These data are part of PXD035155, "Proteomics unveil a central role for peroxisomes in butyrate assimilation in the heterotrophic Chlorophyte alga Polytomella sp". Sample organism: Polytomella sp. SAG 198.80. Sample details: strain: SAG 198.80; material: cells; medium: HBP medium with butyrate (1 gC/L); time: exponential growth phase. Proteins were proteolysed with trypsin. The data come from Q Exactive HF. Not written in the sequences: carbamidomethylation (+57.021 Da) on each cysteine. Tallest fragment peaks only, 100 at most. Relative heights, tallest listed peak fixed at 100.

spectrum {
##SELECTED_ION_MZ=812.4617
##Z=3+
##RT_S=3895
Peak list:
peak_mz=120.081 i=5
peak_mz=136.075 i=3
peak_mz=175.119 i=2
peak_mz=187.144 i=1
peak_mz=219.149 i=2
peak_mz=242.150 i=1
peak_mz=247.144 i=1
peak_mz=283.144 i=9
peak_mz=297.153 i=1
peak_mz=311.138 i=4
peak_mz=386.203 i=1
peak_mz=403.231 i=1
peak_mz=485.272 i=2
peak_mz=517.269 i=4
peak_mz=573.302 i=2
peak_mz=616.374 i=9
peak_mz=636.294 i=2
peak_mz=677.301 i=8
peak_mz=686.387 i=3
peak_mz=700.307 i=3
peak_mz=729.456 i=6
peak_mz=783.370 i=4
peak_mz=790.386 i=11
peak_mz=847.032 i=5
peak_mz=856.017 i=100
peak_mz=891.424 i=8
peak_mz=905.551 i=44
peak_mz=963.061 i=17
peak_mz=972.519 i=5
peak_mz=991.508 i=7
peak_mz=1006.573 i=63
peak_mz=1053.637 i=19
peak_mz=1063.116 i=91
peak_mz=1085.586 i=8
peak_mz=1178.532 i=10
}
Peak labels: -
Peptide: not identified